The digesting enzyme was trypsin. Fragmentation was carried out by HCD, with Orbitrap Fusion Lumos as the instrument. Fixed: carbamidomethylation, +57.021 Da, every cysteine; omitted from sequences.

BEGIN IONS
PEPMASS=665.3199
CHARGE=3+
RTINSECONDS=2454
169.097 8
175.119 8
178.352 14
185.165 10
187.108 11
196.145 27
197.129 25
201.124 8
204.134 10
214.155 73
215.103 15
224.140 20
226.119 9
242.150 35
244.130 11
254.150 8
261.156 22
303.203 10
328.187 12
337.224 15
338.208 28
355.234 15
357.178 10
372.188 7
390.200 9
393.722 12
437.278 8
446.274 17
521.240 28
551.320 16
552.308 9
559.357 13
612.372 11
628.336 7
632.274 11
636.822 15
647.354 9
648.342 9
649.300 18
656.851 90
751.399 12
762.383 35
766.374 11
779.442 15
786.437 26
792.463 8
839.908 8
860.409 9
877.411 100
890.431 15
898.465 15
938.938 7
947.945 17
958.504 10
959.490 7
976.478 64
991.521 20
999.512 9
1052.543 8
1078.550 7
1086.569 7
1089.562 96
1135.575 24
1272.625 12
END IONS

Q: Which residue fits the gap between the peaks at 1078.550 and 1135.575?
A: The distance between the peaks is 57.025, which fits the residue mass of glycine (G), 57.021.

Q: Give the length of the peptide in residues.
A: Number of residues: 18.

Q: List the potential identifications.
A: VDTFCVHGSPDGYITGIR
Posterior probability: 0.99

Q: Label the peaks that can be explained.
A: 175.119 y(1), 187.108 a(2), 215.103 b(2), 446.274 y(4), 559.357 y(5), 636.822 y(12)^2, 766.374 y(14)^2, 779.442 y(7), 839.908 y(15)^2, 890.431 y(16)^2, 938.938 y(17)-H2O^2, 947.945 y(17)^2, 991.521 y(9), 1078.550 y(10), 1135.575 y(11), 1272.625 y(12)
Looks chimeric with: QILVDLQMENK, 2+, precursor 665.86. Ions: 242.150 b(2), 261.156 y(2), 355.234 b(3), 390.200 y(3), 521.240 y(4), 649.300 y(5), 762.383 y(6), 877.411 y(7), 976.478 y(8), 1089.562 y(9)